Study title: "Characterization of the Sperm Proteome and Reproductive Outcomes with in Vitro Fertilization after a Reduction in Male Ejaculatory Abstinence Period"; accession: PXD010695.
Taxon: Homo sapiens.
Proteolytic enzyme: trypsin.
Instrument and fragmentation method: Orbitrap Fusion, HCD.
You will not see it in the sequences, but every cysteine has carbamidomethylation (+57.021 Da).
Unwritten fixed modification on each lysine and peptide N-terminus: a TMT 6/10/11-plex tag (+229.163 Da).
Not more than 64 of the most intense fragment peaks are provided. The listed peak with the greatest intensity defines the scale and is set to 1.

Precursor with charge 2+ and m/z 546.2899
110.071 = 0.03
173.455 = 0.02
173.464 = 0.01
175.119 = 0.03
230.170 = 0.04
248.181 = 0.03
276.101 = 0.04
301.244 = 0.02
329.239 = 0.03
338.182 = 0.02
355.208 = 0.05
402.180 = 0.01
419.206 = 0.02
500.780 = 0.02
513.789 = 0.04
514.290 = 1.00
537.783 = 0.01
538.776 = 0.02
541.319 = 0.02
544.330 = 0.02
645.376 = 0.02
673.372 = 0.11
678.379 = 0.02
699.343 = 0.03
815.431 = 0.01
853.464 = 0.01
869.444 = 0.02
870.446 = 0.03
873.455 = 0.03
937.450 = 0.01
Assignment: VSQEPM(ox)R
Reliability: strong, 90%
Alternatives: none in contention
PTMs: oxidation on M6 | Formula: C42[13C]4H79N12[15N]O15S | Theoretical neutral mass: 1090.5644 Da | Precursor error: +0.8 ppm | Share of listed intensity explained: 78% | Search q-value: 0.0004 | From protein: Golgi-associated RAB2 interactor protein 5B (GARIN5B, Q8N5Q1) | Neutral mass: 1090.565 Da
Fragment matches: y1 at 175.119; whole tag at 230.170; a1 at 301.244; b1 at 329.239; y3-CH4SO at 355.208; y3-NH3 at 402.180; y3 at 419.206; parent-CH4SO++ at 514.290; b3 at 544.330; a4 at 645.376; b4 at 673.372; y6-CH4SO at 699.343; b6-CH4SO at 853.464